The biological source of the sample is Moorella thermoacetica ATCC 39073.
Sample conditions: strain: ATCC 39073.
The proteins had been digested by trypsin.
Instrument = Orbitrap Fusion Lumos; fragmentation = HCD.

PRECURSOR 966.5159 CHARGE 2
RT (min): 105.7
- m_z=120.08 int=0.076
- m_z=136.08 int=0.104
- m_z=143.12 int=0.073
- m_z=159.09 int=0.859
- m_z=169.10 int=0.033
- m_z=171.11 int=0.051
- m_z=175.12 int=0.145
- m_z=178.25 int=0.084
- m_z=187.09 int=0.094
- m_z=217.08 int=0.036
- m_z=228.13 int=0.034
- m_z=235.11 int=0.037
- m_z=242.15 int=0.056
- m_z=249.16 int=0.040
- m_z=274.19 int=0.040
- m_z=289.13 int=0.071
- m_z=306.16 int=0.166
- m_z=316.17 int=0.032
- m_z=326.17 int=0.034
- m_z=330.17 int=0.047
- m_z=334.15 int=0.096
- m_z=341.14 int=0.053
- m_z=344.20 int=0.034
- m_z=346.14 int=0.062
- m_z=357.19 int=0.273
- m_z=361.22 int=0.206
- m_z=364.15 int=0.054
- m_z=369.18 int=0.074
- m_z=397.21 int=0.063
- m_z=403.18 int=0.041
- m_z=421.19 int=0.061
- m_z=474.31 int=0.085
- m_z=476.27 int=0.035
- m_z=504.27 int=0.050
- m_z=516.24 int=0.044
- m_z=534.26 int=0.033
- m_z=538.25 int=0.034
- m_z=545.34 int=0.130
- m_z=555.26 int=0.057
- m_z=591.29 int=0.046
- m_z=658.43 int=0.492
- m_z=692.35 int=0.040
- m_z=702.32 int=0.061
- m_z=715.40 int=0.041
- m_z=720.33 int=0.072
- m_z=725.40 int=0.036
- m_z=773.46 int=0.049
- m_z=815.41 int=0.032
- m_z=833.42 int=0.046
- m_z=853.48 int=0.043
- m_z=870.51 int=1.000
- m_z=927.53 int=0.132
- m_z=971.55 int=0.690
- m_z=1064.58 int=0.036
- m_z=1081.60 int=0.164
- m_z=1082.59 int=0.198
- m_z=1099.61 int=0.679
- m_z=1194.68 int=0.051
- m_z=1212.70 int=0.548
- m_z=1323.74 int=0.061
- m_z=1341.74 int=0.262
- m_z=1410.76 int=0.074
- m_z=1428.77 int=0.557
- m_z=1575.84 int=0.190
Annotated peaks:
- imm(F), 120.08
- a2, 143.12
- imm(W), 159.09
- b2, 171.11
- y1, 175.12
- internal FS, 235.11
- internal LQ, 242.15
- y2, 274.19
- internal WF-CO, 306.16
- internal PDL, 326.17
- internal SEL, 330.17
- internal WF, 334.15
- y3-NH3, 344.20
- internal FSE-H2O, 346.14
- b3, 357.19
- y3, 361.22
- internal FSE, 364.15
- internal PDLA, 397.21
- internal WFS-H2O, 403.18
- internal WFS, 421.19
- y4, 474.31
- a4, 476.27
- b4, 504.27
- y5, 545.34
- b5, 591.29
- y6, 658.43
- a6, 692.35
- b6-H2O, 702.32
- b6, 720.33
- b7-H2O, 815.41
- b7, 833.42
- y8-NH3, 853.48
- y8, 870.51
- y9, 971.55
- y10-H2O, 1081.60
- y10-NH3, 1082.59
- y10, 1099.61
- y11-H2O, 1194.68
- y11, 1212.70
- y12-H2O, 1323.74
- y12, 1341.74
- y13-H2O, 1410.76
- y13, 1428.77
- y14, 1575.84
Putative peptide: GIWFSELQTPDLAISVR - firm
Formula: C89H138N22O26
Error: +1.0 ppm
Cleavages seen: 14 of 16
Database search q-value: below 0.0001
Residues whose order the peaks leave open: G1-I2, P10-D11